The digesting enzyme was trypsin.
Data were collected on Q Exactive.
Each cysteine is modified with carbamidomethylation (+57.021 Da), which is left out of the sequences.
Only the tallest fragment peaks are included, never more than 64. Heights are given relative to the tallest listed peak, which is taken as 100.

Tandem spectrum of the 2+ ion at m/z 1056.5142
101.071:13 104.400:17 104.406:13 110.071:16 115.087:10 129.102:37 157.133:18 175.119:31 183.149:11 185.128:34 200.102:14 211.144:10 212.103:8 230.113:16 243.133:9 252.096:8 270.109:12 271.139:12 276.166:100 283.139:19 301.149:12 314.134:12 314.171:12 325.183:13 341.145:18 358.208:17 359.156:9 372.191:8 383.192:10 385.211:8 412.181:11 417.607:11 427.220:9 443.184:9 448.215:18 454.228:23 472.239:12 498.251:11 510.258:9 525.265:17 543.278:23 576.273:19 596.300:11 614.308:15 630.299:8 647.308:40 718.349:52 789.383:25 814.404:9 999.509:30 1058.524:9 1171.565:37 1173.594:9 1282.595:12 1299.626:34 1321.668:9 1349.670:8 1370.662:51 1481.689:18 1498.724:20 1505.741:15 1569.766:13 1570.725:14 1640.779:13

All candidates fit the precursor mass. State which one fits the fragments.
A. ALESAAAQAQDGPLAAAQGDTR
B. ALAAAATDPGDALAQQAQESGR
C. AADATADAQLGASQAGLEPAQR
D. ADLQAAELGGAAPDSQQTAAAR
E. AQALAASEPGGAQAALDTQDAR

A, which is ALESAAAQAQDGPLAAAQGDTR. b and y ion matches: 19 for A, 5 for B, 1 for C, 1 for D and 4 for E.

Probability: 0.99
Explained peaks: imm(Q) 101.07, a2 157.13, y1 175.12, internal-PL-CO 183.15, b2 185.13, internal-AQ 200.10, internal-PL 211.14, internal-SAA-H2O 212.10, internal-SAA 230.11, internal-LE 243.13, internal-DGP 270.11, internal-AAQ 271.14, y2 276.17, internal-SAAA 301.15, b3 314.17, internal-ESAA 359.16, b4-H2O 383.19, internal-QAQD 443.18, y4 448.22, b5-H2O 454.23, b5 472.24, b6-H2O 525.27, b6 543.28, y5 576.27, b7-H2O 596.30, b7 614.31, y6 647.31, y7 718.35, y8 789.38, y10 999.51, y12 1171.57, y13-NH3 1282.60, y13 1299.63, y14 1370.66, y15-NH3 1481.69, y15 1498.72, y16 1569.77, y17 1640.78